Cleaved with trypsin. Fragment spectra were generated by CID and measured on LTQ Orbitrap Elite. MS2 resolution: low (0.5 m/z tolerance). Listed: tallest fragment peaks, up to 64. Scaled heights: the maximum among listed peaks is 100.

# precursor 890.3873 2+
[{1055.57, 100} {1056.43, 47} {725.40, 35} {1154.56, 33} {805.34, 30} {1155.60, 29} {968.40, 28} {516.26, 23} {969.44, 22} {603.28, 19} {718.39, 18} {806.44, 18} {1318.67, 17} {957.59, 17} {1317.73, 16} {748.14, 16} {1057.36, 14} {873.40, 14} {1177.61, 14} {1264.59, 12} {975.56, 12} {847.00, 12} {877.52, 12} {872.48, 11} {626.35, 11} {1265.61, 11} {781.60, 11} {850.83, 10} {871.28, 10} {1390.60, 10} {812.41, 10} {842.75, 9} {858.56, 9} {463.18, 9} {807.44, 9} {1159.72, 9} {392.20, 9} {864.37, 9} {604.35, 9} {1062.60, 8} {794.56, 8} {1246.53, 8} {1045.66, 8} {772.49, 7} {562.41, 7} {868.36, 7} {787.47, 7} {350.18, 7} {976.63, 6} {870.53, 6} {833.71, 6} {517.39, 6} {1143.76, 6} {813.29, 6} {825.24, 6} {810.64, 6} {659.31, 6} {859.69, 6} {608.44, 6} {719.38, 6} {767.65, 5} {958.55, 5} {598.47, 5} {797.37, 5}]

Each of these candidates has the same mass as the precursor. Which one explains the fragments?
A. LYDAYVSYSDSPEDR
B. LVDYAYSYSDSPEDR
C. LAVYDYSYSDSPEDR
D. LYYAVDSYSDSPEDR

LYDAYVSYSDSPEDR, choice A.

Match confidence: 99%
Ions assigned: 1055.57 is y9, 1056.43 is y9 isotope, 725.40 is b6, 1154.56 is y10, 805.34 is y7, 1155.60 is y10 isotope, 968.40 is y8, 516.26 is y4, 969.44 is y8 isotope, 603.28 is y5, 718.39 is y6, 806.44 is y7 isotope, 957.59 is b8-H2O, 1317.73 is y11, 1177.61 is b10, 1264.59 is b11, 975.56 is b8, 626.35 is b5, 1265.61 is b11 isotope, 812.41 is b7, 463.18 is b4, 392.20 is b3, 604.35 is y5 isotope, 1062.60 is b9, 1246.53 is b11-H2O, 787.47 is y7-H2O, 976.63 is b8 isotope, 517.39 is y4 isotope, 813.29 is b7 isotope, 659.31 is y11 2+, 608.44 is b5-H2O, 719.38 is y6 isotope, 958.55 is b8-H2O isotope, 598.47 is a5